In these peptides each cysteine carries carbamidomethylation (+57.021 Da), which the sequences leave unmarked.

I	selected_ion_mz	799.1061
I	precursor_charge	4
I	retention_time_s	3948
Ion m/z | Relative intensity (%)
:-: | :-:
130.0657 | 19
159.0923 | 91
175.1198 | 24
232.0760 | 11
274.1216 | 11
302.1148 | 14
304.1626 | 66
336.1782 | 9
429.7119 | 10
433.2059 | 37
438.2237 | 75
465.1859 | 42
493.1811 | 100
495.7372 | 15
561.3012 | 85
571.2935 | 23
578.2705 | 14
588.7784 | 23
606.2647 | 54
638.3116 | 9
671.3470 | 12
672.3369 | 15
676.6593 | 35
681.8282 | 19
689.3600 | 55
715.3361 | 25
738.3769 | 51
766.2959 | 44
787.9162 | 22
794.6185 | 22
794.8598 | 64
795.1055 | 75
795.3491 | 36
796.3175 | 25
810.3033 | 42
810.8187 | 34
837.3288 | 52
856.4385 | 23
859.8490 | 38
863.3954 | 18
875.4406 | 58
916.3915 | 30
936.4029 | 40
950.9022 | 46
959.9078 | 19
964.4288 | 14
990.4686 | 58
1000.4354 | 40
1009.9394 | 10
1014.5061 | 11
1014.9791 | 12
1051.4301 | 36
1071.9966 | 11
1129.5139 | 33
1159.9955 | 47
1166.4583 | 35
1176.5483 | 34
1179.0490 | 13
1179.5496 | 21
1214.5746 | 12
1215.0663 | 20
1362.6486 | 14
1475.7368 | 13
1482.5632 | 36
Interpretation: SN(-nh3)GGGHLCAVDDSNDHVLSVWDWQKEER
Certainty: 0.65
Measured neutral mass: 3192.395 Da
What each peak is: y1+ 175.1198 | y2+ 304.1626 | y3+ 433.2059 | y4+ 561.3012 | y5+ 689.3600 | y6+ 875.4406 | y6++ 438.2237 | y7+ 990.4686 | y7++ 495.7372 | y8+ 1176.5483 | y8++ 588.7784 | y9++ 638.3116 | y10+ 1362.6486 | y10++ 681.8282 | y11+ 1475.7368 | y11++ 738.3769 | y13++ 856.4385 | y13+++ 571.2935 | y16+++ 676.6593 | y17++ 1071.9966 | y18++ 1129.5139 | y19++ 1179.0490 | y20++ 1214.5746 | y21+++ 863.3954 | b6+ 493.1811 | b7+ 606.2647 | b8+ 766.2959 | b9+ 837.3288 | b10+ 936.4029 | b11+ 1051.4301 | b12+ 1166.4583 | b15+ 1482.5632 | b17++ 859.8490 | b18++ 916.3915 | b19++ 959.9078 | b22++ 1159.9955 | y5-H2O+ 671.3470 | y5-NH3+ 672.3369 | y5-H2O++ 336.1782 | y6-NH3++ 429.7119 | b19-H2O++ 950.9022 | b20-H2O++ 1000.4354 | a6+ 465.1859 | a7+ 578.2705 | prec-NH3++++ 794.8598 | internal CA 232.0760 | internal LC 274.1216 | internal WD 302.1148 | immonium W 159.0923 | prec-NH3++++ iso1 795.1055 | prec-NH3++++ iso2 795.3491 | y19++ iso1 1179.5496 | y20++ iso1 1215.0663

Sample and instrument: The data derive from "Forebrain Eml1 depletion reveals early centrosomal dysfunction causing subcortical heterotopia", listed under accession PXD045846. The analysed material came from Mus musculus. The proteins had been digested by trypsin. MS instrument: Q Exactive | fragmentation: HCD.